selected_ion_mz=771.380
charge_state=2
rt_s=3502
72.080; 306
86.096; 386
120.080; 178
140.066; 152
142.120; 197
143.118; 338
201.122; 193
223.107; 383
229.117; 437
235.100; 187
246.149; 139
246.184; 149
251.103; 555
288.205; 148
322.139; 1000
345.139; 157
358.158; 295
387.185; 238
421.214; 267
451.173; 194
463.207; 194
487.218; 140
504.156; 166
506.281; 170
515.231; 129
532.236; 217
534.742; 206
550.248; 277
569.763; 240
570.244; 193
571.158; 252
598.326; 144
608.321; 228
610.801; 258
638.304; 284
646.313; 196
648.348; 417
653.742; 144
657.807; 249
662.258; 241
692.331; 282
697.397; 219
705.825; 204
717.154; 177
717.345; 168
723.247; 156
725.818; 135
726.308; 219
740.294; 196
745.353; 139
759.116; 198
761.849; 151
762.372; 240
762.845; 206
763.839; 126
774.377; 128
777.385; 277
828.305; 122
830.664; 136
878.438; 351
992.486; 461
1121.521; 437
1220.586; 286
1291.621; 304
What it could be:
#1 SYAVENTESWSLR (highly likely)
PTMs: none; Theoretical neutral mass: 1540.7158 Da; Share of listed intensity explained: 50%; Cleavages seen: 8 of 12; Residues whose order the peaks leave open: S1-Y2, S9-S11, L12-R13
Fragment matches: 322.139 [b3+], 251.103 [b2+], 992.486 [y8+], 229.117 [internal-VE], 1121.521 [y9+], 648.348 [y5+], 86.096 [imm. L/I], 223.107 [a2+], 878.438 [y7+], 72.080 [imm. V], 1291.621 [y11+], 1220.586 [y10+], 777.385 [y6+], 550.248 [b5+], 421.214 [b4+], 610.801 [y10++], 762.372 [parent-H2O++], 532.236 [b5-H2O+], 762.845 [parent-NH3++], 646.313 [y11++], 201.122 [internal-SL], 345.139 [internal-ENT], 288.205 [y2+]

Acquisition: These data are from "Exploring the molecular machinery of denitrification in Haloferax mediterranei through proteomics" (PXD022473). The sample material stems from Haloferax mediterranei ATCC 33500. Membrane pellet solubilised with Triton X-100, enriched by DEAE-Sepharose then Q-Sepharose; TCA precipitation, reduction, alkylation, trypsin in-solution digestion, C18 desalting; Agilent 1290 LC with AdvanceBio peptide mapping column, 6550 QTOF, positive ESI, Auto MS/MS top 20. Peptides were produced with trypsin as the protease. MS2 fragmentation method: CID.